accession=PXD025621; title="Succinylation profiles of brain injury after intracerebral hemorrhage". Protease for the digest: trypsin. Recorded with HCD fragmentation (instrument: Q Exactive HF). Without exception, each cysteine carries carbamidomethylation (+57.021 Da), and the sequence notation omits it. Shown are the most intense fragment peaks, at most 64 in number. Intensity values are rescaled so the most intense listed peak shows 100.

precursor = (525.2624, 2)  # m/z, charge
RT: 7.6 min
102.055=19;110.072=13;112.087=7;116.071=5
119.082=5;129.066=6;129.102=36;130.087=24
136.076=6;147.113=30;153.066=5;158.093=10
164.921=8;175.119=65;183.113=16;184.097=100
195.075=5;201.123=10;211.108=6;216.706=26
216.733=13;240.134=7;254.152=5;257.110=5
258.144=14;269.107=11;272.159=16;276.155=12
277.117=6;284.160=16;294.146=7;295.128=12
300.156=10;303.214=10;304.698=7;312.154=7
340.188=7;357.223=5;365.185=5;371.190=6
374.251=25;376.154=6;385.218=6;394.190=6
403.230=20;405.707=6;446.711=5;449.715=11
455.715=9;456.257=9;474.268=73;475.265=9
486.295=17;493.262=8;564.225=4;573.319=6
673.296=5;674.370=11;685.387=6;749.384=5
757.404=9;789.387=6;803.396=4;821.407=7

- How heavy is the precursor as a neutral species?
  The expression (m/z − 1.00728) × 2 evaluates to 1048.510 Da.

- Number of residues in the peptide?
  It has 8 residues.

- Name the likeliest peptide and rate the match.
  K(succ)M(ox)TSPLEK
Est. probability: 0.99

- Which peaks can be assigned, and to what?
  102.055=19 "imm E";110.072=13 "unknown";112.087=7 "unknown";116.071=5 "unknown"
119.082=5 "unknown";129.066=6 "unknown";129.102=36 "y1-H2O";130.087=24 "y1-NH3"
136.076=6 "unknown";147.113=30 "y1";153.066=5 "unknown";158.093=10 "unknown"
164.921=8 "unknown";175.119=65 "unknown";183.113=16 "unknown";184.097=100 "unknown"
195.075=5 "unknown";201.123=10 "a1";211.108=6 "unknown";216.706=26 "unknown"
216.733=13 "unknown";240.134=7 "unknown";254.152=5 "unknown";257.110=5 "unknown"
258.144=14 "y2-H2O";269.107=11 "unknown";272.159=16 "unknown";276.155=12 "y2"
277.117=6 "unknown";284.160=16 "unknown";294.146=7 "unknown";295.128=12 "unknown"
300.156=10 "unknown";303.214=10 "unknown";304.698=7 "unknown";312.154=7 "b2-CH4SO"
340.188=7 "unknown";357.223=5 "unknown";365.185=5 "unknown";371.190=6 "unknown"
374.251=25 "unknown";376.154=6 "b2";385.218=6 "unknown";394.190=6 "unknown"
403.230=20 "unknown";405.707=6 "unknown";446.711=5 "unknown";449.715=11 "unknown"
455.715=9 "unknown";456.257=9 "unknown";474.268=73 "unknown";475.265=9 "unknown"
486.295=17 "y4";493.262=8 "parent-CH4SO++";564.225=4 "unknown";573.319=6 "y5"
673.296=5 "unknown";674.370=11 "y6";685.387=6 "unknown";749.384=5 "unknown"
757.404=9 "y7-CH4SO";789.387=6 "unknown";803.396=4 "y7-H2O";821.407=7 "y7"

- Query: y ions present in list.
  y1, y2, y4, y5, y6 and y7.

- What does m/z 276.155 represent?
  m/z 276.155 = y2; the last 2 residues (EK), charge 1+.

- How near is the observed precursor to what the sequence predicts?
  The m/z should be 525.2628 in theory, so the error is -0.8 ppm.